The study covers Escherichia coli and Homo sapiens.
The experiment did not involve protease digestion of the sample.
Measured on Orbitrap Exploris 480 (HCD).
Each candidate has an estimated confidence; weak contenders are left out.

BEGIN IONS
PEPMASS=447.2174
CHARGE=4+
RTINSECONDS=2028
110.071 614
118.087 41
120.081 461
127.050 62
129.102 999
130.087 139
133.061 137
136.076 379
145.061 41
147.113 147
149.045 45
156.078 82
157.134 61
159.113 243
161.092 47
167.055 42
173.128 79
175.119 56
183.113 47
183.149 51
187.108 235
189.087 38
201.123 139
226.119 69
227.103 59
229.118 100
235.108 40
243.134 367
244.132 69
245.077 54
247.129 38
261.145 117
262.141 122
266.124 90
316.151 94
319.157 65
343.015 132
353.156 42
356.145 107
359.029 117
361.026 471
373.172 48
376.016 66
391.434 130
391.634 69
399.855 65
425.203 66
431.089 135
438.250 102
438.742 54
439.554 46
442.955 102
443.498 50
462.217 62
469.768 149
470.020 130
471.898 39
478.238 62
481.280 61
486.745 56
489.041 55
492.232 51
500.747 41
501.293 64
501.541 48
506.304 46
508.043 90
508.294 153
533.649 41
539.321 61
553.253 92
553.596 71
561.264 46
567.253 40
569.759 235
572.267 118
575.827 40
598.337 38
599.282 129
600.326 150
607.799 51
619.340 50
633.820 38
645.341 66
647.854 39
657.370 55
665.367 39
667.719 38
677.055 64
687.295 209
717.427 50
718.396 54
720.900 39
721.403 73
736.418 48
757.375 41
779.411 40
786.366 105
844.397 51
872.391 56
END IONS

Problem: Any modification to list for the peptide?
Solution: Negative.

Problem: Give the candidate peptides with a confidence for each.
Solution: KDEFKSGAHVDFYDK (very high, 99%)

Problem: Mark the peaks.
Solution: H immonium (110.071), F immonium (120.081), y1-H2O (129.102), y1-NH3 (130.087), Y immonium (136.076), y1 (147.113), b2-H2O (226.119), b2-NH3 (227.103), b2 (244.132), y2 (262.141), int. GAH (266.124), int. SGAH (353.156), b3-NH3 (356.145), b3 (373.172), y3 (425.203), parent-NH3 4+ (442.955), y7 2+ (462.217), y12 3+ (471.898), b9-NH3 2+ (492.232), b9 2+ (500.747), y14 3+ (553.253), y10 2+ (569.759), y4 (572.267), b11-NH3 2+ (599.282), b11 2+ (607.799), y11 2+ (633.820), y5 (687.295), y6 (786.366)

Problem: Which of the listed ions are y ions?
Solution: y1, y2, y3, y4, y5, y6, y7, y10, y11, y12 and y14.

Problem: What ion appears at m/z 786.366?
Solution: That peak, m/z 786.366, is y6: the last 6 residues (VDFYDK), charge 1+.